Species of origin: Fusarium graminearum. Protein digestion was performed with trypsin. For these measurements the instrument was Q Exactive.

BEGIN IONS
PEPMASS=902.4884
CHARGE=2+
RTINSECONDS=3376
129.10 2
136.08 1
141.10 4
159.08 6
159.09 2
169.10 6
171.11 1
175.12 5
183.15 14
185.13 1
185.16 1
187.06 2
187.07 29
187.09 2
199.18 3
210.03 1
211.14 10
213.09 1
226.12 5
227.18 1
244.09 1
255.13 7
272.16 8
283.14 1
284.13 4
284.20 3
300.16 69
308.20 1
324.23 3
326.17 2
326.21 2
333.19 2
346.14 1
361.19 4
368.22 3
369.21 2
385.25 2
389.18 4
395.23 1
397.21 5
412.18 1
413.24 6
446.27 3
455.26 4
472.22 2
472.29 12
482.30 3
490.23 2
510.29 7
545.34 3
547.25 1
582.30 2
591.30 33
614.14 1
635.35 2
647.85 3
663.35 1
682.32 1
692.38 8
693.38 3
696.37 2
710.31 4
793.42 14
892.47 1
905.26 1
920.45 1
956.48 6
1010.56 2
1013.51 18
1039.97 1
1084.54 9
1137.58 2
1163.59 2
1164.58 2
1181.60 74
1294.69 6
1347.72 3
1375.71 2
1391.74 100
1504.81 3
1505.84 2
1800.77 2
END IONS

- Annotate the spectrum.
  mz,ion
136.08,imm Y
141.10,int(PA-CO)
159.08,a(2)
169.10,int(PA)
175.12,y(1)
183.15,int(LP-CO)
185.13,int(AL)
187.07,b(2)
199.18,int(LL-CO)
211.14,int(LP)
226.12,int(PAG)
227.18,int(LL)
272.16,a(3)
300.16,b(3)
308.20,int(PLP)
324.23,int(LLP)
385.25,a(4)
389.18,int(PAGY)
395.23,b(4)-H2O
413.24,b(4)
455.26,y(4)-NH3
472.29,y(4)
482.30,a(5)
490.23,int(PAGYT)
510.29,b(5)
547.25,int(PAGYTG)
582.30,y(11)-H2O 2+
591.30,y(11) 2+
635.35,y(5)
647.85,y(12) 2+
692.38,y(6)
696.37,y(13) 2+
793.42,y(7)
956.48,y(8)
1013.51,y(9)
1084.54,y(10)
1163.59,y(11)-H2O
1164.58,y(11)-NH3
1181.60,y(11)
1294.69,y(12)
1391.74,y(13)
1504.81,y(14)

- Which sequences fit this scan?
  1. DALLPLPAGYTGYPTVR: 99%

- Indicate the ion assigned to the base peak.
  m/z 1391.74 represents y(13), namely the last 13 residues (PLPAGYTGYPTVR), charge 1+.

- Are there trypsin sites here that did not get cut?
  No.

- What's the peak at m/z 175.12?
  m/z 175.12 is assigned as y(1), that is, the last residue (R), charge 1+.

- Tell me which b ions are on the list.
  b2, b3, b4 and b5.